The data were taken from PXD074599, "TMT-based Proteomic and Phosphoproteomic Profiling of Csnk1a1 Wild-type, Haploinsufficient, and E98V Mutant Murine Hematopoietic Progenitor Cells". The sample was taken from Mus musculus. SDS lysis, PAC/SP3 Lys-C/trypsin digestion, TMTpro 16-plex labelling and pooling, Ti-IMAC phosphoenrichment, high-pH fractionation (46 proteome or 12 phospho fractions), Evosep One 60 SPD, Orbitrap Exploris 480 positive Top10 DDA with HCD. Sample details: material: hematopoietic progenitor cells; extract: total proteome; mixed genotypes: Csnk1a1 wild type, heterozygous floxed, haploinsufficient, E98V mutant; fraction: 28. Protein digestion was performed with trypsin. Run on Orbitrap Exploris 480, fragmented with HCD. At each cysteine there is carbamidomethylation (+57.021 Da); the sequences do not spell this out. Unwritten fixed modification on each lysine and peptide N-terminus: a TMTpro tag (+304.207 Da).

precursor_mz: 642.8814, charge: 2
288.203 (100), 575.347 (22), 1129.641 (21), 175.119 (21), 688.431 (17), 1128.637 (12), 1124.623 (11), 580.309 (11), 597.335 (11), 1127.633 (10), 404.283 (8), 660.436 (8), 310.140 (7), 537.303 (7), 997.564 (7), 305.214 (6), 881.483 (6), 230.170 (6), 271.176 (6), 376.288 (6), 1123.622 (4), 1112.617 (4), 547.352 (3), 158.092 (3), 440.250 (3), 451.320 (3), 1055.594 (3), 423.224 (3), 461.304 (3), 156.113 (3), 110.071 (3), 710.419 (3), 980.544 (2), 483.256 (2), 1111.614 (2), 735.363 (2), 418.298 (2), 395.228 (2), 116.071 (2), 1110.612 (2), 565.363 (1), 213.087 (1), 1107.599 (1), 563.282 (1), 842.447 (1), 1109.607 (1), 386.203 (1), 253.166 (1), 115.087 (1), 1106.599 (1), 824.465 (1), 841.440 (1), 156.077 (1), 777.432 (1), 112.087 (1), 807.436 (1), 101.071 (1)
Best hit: VGNLPPDIR
Confidence: near certain, 99%
PTMs: only the fixed ones
Chemical formula: C51[13C]7H98N14[15N]2O16
Theoretical neutral mass: 1283.7522 Da
Backbone bonds with an ion: 6 of 8
Neutral mass: 1283.748 Da
Termini: one end was not made by the enzyme
Order not shown by the fragments: P5-D7
Marked peaks: {"y1": 175.119, "y2": 288.203, "y5": 597.335, "y6": 710.419, "y7": 824.465, "y8": 881.483, "b1": 404.283, "b2": 461.304, "b3": 575.347, "b4": 688.431, "b7": 997.564, "y1-17": 158.092, "y2-17": 271.176, "y3-17": 386.203, "y4-17": 483.256, "y5-17": 580.309, "y7-17": 807.436, "b7-17": 980.544, "a1": 376.288, "a3": 547.352, "a4": 660.436, "PD internal": 213.087, "PPD internal": 310.140, "LPPD internal": 423.224, "imm. R-17": 112.087, "tag ion": 305.214}